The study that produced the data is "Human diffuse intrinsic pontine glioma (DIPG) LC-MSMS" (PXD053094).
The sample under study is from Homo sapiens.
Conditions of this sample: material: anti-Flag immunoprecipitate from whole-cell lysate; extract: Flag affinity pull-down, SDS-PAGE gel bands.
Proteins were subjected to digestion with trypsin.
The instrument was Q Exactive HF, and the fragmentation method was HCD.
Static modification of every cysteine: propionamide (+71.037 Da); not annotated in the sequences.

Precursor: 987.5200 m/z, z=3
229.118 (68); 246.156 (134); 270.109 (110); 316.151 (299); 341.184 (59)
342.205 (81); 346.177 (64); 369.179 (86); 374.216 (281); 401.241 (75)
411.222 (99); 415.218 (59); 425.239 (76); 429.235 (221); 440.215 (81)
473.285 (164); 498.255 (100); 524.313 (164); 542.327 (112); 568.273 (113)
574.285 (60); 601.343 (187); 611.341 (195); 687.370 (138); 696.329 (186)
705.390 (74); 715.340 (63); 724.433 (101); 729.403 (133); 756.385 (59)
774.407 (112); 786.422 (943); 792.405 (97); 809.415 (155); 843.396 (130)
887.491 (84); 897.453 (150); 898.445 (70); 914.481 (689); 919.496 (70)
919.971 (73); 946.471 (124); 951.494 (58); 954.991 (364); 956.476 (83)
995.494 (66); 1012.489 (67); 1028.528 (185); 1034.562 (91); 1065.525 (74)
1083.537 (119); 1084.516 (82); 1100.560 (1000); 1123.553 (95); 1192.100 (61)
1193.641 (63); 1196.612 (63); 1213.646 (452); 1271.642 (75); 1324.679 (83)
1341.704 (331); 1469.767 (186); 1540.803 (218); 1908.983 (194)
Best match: TVDLLYSIFPGDVAQQLWQGQQVQAR
ID confidence: high, 99%
Mods: none; Precursor error: +6.4 ppm; Explained intensity: 77%; Protein: Guanylate cyclase soluble subunit alpha-2 (GUCY1A2, P33402); Species: Homo sapiens; Measured neutral mass: 2959.538 Da; Order not shown by the fragments: T1-D3, S7-I8, P10-V13, A25-R26
What each peak is:
mz,ion
229.118,DL internal
246.156,y2+
270.109,PGD internal
316.151,b3+
342.205,DLL internal
369.179,PGDV internal
374.216,y3+
401.241,a4+
411.222,b4-H2O+
429.235,b4+
440.215,PGDVA internal
473.285,y4+
524.313,b5-H2O+
542.327,b5+
568.273,PGDVAQ internal
601.343,y5+
687.370,b6-H2O+
705.390,b6+
729.403,y6+
774.407,b7-H2O+
786.422,y7+
887.491,b8-H2O+
897.453,y8-NH3+
914.481,y8+
946.471,y17-NH3++
954.991,y17++
1028.528,y18++
1034.562,b9-H2O+
1083.537,y9-NH3+
1100.560,y9+
1196.612,y10-NH3+
1213.646,y10+
1324.679,y11-NH3+
1341.704,y11+
1469.767,y12+
1540.803,y13+
1908.983,y17+